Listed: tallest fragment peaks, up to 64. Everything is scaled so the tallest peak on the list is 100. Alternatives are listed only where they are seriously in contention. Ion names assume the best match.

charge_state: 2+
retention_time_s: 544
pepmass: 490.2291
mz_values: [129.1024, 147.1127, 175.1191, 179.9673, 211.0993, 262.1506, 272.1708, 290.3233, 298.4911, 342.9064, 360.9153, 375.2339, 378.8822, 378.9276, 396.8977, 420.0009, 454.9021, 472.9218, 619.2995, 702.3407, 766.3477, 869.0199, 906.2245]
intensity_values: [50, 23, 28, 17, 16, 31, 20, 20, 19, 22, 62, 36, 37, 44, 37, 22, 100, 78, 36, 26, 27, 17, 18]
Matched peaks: {"y(5)": 619.2995, "y(3)": 375.2339, "y(2)": 262.1506, "y(1)": 175.1191, "y(6)": 766.3477, "y(6)-CH4SO": 702.3407}
Sequence: VNM[+15.9949]EDISR (firm, 99%)
PTMs: oxidation on M3
Molecular formula: C38H66N12O16S
Share of listed intensity explained: 23%
Cleavages seen: 5 of 7
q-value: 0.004
Source protein: Small ribosomal subunit protein uS5 (H312_00850, A0A059F3J8)
Residues: 39-46
Order not shown by the fragments: V1-N2, E4-D5

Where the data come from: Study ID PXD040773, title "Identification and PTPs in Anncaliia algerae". Organism: Anncaliia algerae. Sample details: material: purified polar tubes from germinated spores; extract: total extract: 2.5% SDS with 100 mM DTT. Proteolytic enzyme: trypsin. The instrument was Q Exactive HF, and the fragmentation method was HCD.